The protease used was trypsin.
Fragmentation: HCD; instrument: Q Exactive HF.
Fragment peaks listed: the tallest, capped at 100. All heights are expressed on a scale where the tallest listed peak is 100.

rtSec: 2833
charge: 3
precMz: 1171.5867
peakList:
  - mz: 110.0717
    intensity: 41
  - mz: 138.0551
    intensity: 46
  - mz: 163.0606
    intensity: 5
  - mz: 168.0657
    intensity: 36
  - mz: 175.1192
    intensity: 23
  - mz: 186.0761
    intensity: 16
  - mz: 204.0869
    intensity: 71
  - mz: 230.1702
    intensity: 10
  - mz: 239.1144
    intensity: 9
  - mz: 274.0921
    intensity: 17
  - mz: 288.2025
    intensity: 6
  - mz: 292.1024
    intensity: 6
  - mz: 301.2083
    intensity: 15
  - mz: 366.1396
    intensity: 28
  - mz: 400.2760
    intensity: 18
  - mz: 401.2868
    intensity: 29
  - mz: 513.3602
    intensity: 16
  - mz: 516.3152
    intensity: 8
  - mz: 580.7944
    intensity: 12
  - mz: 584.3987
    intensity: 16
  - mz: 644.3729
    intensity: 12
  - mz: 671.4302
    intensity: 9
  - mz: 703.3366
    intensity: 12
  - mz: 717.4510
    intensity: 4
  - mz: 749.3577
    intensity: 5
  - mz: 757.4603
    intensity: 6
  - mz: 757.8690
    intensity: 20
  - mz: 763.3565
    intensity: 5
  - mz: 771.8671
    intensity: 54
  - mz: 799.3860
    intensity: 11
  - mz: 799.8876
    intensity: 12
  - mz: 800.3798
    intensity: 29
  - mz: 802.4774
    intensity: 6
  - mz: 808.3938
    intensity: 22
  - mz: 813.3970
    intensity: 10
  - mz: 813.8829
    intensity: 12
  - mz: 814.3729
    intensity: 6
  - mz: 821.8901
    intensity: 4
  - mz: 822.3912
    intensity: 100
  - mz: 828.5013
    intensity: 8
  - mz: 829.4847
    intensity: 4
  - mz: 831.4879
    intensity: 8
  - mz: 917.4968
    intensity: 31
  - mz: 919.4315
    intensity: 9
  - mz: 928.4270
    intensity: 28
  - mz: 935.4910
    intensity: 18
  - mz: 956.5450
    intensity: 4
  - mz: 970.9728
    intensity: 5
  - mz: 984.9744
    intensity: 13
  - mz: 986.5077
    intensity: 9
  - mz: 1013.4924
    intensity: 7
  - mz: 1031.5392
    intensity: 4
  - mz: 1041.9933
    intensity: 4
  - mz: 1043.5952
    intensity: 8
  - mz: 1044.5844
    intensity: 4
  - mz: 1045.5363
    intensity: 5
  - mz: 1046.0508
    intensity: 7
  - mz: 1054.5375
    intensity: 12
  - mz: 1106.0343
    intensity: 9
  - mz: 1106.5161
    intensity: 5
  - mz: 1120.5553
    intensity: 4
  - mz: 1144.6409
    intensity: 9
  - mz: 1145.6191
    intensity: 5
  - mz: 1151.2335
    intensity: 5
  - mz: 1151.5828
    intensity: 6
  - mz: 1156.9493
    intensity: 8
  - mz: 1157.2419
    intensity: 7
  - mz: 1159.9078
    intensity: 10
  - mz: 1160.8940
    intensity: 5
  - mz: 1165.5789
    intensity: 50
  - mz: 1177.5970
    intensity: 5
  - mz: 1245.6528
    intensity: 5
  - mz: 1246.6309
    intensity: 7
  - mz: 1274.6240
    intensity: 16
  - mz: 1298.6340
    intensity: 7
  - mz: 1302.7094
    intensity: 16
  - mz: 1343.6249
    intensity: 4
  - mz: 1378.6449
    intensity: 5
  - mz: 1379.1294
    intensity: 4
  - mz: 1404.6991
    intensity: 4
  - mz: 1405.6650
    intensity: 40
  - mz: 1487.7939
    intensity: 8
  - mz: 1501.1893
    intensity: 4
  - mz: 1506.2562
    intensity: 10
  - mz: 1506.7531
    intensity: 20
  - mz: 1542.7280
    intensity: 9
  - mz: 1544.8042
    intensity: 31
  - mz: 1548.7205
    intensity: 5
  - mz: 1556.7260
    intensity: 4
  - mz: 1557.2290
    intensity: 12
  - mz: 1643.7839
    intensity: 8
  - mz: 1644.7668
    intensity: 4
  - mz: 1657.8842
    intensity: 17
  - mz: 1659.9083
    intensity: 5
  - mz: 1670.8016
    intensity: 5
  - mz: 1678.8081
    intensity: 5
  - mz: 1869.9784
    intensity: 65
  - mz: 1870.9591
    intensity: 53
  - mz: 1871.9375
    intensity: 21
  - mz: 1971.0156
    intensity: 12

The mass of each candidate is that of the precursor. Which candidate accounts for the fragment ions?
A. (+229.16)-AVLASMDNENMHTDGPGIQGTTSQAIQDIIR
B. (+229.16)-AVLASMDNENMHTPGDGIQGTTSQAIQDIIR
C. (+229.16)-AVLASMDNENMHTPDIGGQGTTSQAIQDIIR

Best fit: C
b and y ions with a match: 35 for A, 35 for B and 41 for C.

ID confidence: 99%
Peak annotations:
* 110.07 = imm. H
* 175.12 = y1
* 230.17 = tag ion
* 239.11 = HT internal
* 288.20 = y2
* 301.21 = b1
* 400.28 = b2
* 401.29 = y3
* 513.36 = b3
* 516.32 = y4
* 584.40 = b4
* 644.37 = y5
* 671.43 = b5
* 757.46 = y6
* 763.36 = b12-NH3++
* 771.87 = b12++
* 802.48 = b6
* 813.40 = b13-H2O++
* 813.88 = b13-NH3++
* 822.39 = b13++
* 828.50 = y7
* 917.50 = b7
* 919.43 = b15-H2O++
* 928.43 = b15++
* 935.49 = y18++
* 956.55 = y8
* 984.97 = b16++
* 1013.49 = b17++
* 1031.54 = b8
* 1041.99 = b18++
* 1043.60 = y9
* 1045.54 = y20-H2O++
* 1054.54 = y20++
* 1106.03 = b19++
* 1144.64 = y10
* 1165.58 = precursor-H2O+++
* 1246.63 = a10
* 1274.62 = b10
* 1298.63 = y24++
* 1302.71 = y12
* 1378.64 = b25++
* 1405.67 = b11
* 1487.79 = y14
* 1542.73 = b12
* 1544.80 = y15
* 1548.72 = y29-NH3++
* 1556.73 = b28++
* 1557.23 = y29++
* 1643.78 = b13
* 1657.88 = y16
* 1869.98 = y18
* 1971.02 = y19